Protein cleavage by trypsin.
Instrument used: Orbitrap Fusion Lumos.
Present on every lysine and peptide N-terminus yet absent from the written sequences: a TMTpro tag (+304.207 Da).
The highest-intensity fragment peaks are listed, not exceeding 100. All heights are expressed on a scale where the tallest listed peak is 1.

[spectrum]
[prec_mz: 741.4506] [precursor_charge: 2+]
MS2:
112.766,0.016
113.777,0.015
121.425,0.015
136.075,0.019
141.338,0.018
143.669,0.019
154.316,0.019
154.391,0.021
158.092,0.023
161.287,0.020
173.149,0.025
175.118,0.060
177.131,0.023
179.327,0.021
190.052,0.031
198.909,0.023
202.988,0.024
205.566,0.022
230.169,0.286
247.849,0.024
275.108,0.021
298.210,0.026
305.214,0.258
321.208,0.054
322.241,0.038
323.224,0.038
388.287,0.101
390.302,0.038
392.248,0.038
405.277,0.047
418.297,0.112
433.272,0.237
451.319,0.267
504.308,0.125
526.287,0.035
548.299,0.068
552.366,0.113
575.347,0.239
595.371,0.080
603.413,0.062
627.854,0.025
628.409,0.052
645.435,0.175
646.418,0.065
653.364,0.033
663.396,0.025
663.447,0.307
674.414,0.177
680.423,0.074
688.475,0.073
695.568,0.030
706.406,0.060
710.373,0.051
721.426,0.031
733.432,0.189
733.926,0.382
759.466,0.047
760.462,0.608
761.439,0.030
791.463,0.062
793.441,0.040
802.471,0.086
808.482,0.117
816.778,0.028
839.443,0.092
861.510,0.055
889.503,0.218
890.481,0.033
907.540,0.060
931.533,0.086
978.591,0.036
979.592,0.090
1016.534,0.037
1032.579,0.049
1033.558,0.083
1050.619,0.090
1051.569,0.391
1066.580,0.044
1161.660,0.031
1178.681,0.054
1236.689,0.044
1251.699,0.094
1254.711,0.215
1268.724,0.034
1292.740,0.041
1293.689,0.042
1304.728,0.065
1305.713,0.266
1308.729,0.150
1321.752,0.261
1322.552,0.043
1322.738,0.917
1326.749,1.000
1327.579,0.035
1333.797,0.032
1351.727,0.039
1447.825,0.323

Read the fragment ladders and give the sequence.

The precursor ion at m/z 741.4506 carries charge 2+, so its neutral mass is 1480.887 Da.

y ladder as read from the C-terminus, with water plus a proton (19.018) as the base:
y1 451.319: +432.301 = K(+304.21)
y2 552.366: +101.047 = T
y3 680.423: +128.057 = Q
y4 808.482: +128.059 = Q
y6 978.591: +170.109 = a gap that could be A + V, or G + L/I
MH+ exceeds the last y ion by 503.30, corresponding to a gap that could be A + Q, after taking off the terminal +304.21

b series, read from the N-terminus, starting from a proton (1.007):
b1 433.272: +432.265 = Q with the terminal +304.21
b2 504.308: +71.036 = A
b3 575.347: +71.039 = A
b4 674.414: +99.067 = V
b5 802.471: +128.057 = Q
Last b ion to MH+ minus water: 661.41 = an unresolved gap

The peptide QAAVQQTK is the match, with a theoretical mass of 1480.886 Da.

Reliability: 0.99
What each peak is:
* 305.214 = whole tag
* 405.277 = a1
* 433.272 = b1
* 451.319 = y1
* 504.308 = b2
* 552.366 = y2
* 575.347 = b3
* 646.418 = a4
* 663.396 = y3-NH3
* 674.414 = b4
* 680.423 = y3
* 791.463 = y4-NH3
* 802.471 = b5
* 808.482 = y4
* 978.591 = y6